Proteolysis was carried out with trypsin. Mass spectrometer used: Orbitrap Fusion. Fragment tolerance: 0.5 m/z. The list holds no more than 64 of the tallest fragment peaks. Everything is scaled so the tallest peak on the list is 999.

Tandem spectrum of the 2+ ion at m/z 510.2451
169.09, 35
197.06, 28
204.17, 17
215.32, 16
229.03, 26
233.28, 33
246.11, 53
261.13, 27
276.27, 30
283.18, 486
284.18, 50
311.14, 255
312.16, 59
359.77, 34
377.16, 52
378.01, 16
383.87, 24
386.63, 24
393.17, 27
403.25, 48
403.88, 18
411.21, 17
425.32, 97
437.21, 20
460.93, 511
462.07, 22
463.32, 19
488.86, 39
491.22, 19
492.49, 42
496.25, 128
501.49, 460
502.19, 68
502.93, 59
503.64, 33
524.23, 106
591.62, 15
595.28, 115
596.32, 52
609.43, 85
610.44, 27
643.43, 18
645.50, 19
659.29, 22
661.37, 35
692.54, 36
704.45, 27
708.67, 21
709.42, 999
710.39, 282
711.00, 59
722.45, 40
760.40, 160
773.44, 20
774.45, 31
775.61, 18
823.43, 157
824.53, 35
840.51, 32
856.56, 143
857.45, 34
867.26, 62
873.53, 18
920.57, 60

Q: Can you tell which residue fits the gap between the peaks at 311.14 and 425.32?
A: The match is asparagine (N): gap 114.18, residue mass 114.04.

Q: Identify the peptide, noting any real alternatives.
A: YFNAFTEK
Confidence: 0.99

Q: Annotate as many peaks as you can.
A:
* 276.27 = y(2)
* 283.18 = a(2)
* 311.14 = b(2)
* 377.16 = y(3)
* 378.01 = y(3) iso1
* 425.32 = b(3)
* 496.25 = b(4)
* 501.49 = parent-18^2
* 524.23 = y(4)
* 595.28 = y(5)
* 596.32 = y(5) iso1
* 709.42 = y(6)
* 710.39 = y(6) iso1
* 856.56 = y(7)
* 857.45 = y(7) iso1